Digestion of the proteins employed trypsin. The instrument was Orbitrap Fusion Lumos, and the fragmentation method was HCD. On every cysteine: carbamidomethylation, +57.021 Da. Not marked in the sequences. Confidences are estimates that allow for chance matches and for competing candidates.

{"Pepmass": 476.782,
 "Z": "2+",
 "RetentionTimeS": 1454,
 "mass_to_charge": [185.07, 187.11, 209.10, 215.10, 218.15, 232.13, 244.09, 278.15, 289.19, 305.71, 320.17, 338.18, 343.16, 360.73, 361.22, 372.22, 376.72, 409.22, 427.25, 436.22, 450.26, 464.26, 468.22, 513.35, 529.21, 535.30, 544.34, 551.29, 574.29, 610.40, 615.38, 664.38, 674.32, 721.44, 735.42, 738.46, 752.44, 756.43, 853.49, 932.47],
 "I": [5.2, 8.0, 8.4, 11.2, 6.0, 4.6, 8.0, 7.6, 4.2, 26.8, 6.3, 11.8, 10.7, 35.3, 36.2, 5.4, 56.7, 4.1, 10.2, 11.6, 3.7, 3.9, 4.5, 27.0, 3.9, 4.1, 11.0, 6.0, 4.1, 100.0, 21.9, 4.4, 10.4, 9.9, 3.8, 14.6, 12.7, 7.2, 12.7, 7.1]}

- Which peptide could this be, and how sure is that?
  VDQPPKLR
Est. probability: 0.98
Lower-ranked matches: none

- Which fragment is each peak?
  a2 187.11, b2 215.10, internal DQ 244.09, y5^2 305.71, b3 343.16, y6-NH3^2 361.22, y7^2 427.25, y4 513.35, y5 610.40, y6-NH3 721.44, y6 738.46, y7 853.49

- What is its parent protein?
  Mitochondrial import inner membrane translocase subunit tim23 (CTHT_0024480, G0S5E1, Chaetomium thermophilum), residues 133 to 140.